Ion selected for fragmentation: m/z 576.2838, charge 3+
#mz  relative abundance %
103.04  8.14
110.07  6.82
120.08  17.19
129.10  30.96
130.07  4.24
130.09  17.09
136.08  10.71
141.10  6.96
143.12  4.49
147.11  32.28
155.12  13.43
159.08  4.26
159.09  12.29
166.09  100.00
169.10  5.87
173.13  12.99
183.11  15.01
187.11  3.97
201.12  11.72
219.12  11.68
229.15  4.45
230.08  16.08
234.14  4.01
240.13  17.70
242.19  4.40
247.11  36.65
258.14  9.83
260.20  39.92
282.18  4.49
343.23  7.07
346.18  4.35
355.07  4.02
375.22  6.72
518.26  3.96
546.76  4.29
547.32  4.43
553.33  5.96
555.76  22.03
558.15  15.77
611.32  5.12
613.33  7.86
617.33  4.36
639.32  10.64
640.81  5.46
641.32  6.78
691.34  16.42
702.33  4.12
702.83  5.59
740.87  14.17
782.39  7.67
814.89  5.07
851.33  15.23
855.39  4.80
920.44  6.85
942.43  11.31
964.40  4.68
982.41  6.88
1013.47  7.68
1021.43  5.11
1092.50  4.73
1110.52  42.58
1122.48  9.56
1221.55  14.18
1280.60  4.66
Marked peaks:
- y(1)-18, 129.10
- y(1)-17, 130.09
- y(1), 147.11
- Imm-W, 159.09
- b(2)-64, 183.11
- a(2), 219.12
- int(VTG-18), 240.13
- y(2)-18, 242.19
- b(2), 247.11
- int(VTG), 258.14
- y(2), 260.20
- b(3)-64, 282.18
- b(3), 346.18
- y(10)-18^2, 546.76
- b(6)-64, 553.33
- y(10)^2, 555.76
- b(6), 617.33
- y(12)^2, 640.81
- y(13)^2, 691.34
- y(14)^2, 740.87
- y(7), 855.39
- y(8), 942.43
- y(9), 1013.47
- y(10)-18, 1092.50
- y(10), 1110.52
Candidates: {"VM(ox)VTGLPASGSWQDLK with a sodium ion in place of a proton (+21.982 Da); the site is not settled": 0.90}
Source protein: LD40489p (SF2, Q9V3W7)
Species: Drosophila melanogaster
Measured neutral mass: 1725.830 Da

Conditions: The sample under study is from Drosophila melanogaster. The sample was digested using trypsin. The measurements used Q Exactive as the mass spectrometer and HCD for fragmentation.